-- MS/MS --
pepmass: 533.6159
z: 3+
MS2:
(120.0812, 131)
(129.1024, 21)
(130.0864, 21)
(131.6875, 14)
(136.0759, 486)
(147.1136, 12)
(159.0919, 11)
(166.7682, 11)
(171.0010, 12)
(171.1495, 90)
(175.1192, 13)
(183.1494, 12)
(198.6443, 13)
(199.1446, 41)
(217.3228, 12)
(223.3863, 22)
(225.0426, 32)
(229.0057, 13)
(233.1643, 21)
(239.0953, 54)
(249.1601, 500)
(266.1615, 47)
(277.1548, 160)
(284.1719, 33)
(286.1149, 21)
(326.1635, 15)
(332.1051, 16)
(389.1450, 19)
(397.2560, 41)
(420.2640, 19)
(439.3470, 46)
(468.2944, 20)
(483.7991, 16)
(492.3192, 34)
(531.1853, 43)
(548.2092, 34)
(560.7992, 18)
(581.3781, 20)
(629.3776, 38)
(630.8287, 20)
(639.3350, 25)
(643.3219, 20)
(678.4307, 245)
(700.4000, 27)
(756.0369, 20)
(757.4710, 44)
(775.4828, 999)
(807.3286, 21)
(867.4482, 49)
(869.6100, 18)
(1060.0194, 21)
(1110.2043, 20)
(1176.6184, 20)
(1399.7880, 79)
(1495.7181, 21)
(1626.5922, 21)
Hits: {"YLFGDNNPPLALHK": "99%"}
Modifications: none
Monoisotopic mass: 1597.8253 Da
Error: +0.4 ppm
Cleavages seen: 8 of 13
Measured neutral mass: 1597.826 Da
Residues whose order the peaks leave open: Y1-L2, F3-N7
Interpreted peaks: 775.4828 = y7, 249.1601 = a2, 136.0759 = imm. Y, 678.4307 = y6, 277.1548 = b2, 120.0812 = imm. F, 266.1615 = y2-H2O, 397.2560 = y3, 629.3776 = PPLALH internal, 492.3192 = PPLAL internal, 284.1719 = y2, 807.3286 = b7-NH3, 130.0864 = y1-NH3, 129.1024 = y1-H2O, 581.3781 = y5, 468.2944 = y4, 147.1136 = y1

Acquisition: Sample origin: Arabidopsis thaliana. The sample: strain: Col-0; extract: anti-YFP co-immunoprecipitate. Proteolytic enzyme: trypsin. Acquisition was done on Q Exactive. Note that fragments of known charge are reported as if singly charged.